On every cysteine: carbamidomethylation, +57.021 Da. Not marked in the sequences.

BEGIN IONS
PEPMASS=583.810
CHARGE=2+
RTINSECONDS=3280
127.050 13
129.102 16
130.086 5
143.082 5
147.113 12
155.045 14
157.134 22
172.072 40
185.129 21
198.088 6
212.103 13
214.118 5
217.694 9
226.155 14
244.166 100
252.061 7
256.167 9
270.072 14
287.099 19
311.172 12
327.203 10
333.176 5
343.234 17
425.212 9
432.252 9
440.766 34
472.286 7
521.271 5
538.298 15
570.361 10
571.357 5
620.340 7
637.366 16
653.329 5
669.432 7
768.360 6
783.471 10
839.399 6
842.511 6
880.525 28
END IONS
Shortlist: {"GNDPNVNIVPK": 0.99}
Modifications: none | Formula: C50H83N15O17 | Calculated monoisotopic mass: 1165.6091 Da | Intensity explained: 75% | Cleavages seen: 8 of 10 | Species: Homo sapiens | Observed mass: 1165.605 Da | Order not fixed by the main ion series: G1-N2, N7-I8
Fragment ions:
ion	m/z
y(1)	147.11
y(2)	244.17
y(3)	343.23
y(5)	570.36
y(6)	669.43
y(7)	783.47
y(8)	880.53
y(8)++	440.77
b(2)	172.07
b(3)	287.10
y(1)-H2O	129.10
y(1)-NH3	130.09
y(2)-H2O	226.16
y(8)-NH3++	432.25
b(2)-NH3	155.05
b(3)-NH3	270.07
internal PN	212.10
internal NV	214.12
internal PNV	311.17
internal VNI	327.20
internal PNVN	425.21
internal PNVNI	538.30
internal PNVNIV	637.37

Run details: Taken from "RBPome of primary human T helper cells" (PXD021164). Species of origin: Homo sapiens. The study maps RNA-binding proteins (the RBPome) of primary T helper cells by UV crosslinking followed by oligo-dT RNA interactome capture and orthogonal organic phase separation. This human RNA interactome capture subset compares UV-crosslinked with non-crosslinked CD4+ T cell blasts cultured under TH0 conditions from separate donors, plus one induced regulatory T cell sample. The sample: material: CD4+ T helper cells (TH0 culture); treatment: UV crosslinking; extract: oligo-dT RNA interactome capture eluate, RNase treated. Protease: trypsin. Spectra were acquired by HCD fragmentation; the instrument was Q Exactive HF.